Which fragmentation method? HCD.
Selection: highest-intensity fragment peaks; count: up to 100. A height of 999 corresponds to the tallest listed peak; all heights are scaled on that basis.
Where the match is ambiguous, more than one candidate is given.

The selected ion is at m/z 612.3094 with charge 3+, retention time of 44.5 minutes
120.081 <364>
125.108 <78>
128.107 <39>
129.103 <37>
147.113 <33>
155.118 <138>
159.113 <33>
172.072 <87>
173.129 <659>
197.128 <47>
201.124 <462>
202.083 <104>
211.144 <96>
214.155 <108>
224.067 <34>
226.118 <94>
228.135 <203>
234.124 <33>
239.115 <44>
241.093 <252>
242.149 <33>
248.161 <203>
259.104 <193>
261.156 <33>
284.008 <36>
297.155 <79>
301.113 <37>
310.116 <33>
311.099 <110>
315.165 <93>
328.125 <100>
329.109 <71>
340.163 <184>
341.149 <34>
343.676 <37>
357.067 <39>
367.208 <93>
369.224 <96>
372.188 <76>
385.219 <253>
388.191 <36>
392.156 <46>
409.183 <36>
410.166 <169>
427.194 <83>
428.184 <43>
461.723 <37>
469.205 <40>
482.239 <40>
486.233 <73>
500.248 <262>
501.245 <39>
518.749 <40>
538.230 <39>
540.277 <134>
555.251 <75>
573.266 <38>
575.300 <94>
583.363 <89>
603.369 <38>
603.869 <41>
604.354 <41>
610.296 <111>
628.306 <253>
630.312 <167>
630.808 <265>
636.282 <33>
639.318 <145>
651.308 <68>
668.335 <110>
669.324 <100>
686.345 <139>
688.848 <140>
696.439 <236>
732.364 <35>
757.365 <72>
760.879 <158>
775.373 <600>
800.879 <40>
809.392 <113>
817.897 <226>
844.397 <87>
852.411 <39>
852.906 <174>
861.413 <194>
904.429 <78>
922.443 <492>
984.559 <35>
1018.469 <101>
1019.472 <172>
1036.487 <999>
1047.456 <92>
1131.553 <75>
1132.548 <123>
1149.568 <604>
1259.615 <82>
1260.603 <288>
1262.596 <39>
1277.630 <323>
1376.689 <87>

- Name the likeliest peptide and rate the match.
  1) LSNGSVQINFFQDHTK - 99%

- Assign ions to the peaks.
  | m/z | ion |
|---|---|
| 120.08 | immonium F |
| 129.10 | y1-H2O |
| 147.11 | y1 |
| 172.07 | internal-NG |
| 173.13 | a2 |
| 201.12 | b2 |
| 202.08 | internal-SN |
| 214.16 | internal-QI-CO |
| 228.14 | internal-VQ |
| 239.12 | internal-HT |
| 241.09 | internal-SNG-H2O |
| 242.15 | internal-QI |
| 248.16 | y2 |
| 259.10 | internal-SNG |
| 297.16 | b3-H2O |
| 315.17 | b3 |
| 367.21 | y3-H2O |
| 372.19 | b4 |
| 385.22 | y3 |
| 388.19 | y6 2+ |
| 461.72 | y7 2+ |
| 482.24 | y4-H2O |
| 500.25 | y4 |
| 518.75 | y8 2+ |
| 538.23 | internal-FFQD |
| 540.28 | b6-H2O |
| 610.30 | y5-H2O |
| 628.31 | y5 |
| 630.31 | y10-H2O 2+ |
| 630.81 | y10-NH3 2+ |
| 639.32 | y10 2+ |
| 668.34 | b7-H2O |
| 669.32 | b7-NH3 |
| 686.35 | b7 |
| 688.85 | y11 2+ |
| 732.36 | y12 2+ |
| 757.37 | y6-H2O |
| 760.88 | y13 2+ |
| 775.37 | y6 |
| 809.39 | y14-NH3 2+ |
| 817.90 | y14 2+ |
| 852.41 | y15-H2O 2+ |
| 852.91 | y15-NH3 2+ |
| 861.41 | y15 2+ |
| 904.43 | y7-H2O |
| 922.44 | y7 |
| 1018.47 | y8-H2O |
| 1036.49 | y8 |
| 1131.55 | y9-H2O |
| 1132.55 | y9-NH3 |
| 1149.57 | y9 |
| 1259.62 | y10-H2O |
| 1260.60 | y10-NH3 |
| 1277.63 | y10 |
| 1376.69 | y11 |

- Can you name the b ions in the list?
  b2, b3, b4 and b7.

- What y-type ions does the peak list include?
  y1, y2, y3, y4, y5, y6, y7, y8, y9, y10, y11, y12, y13, y14 and y15.

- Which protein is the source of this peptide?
  Serine/threonine-protein kinase PLK1 (PLK1, P53350), residues 525 to 540.

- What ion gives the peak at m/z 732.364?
  The signal at m/z 732.364 is annotated y12 2+: the last 12 residues (SVQINFFQDHTK), charge 2+.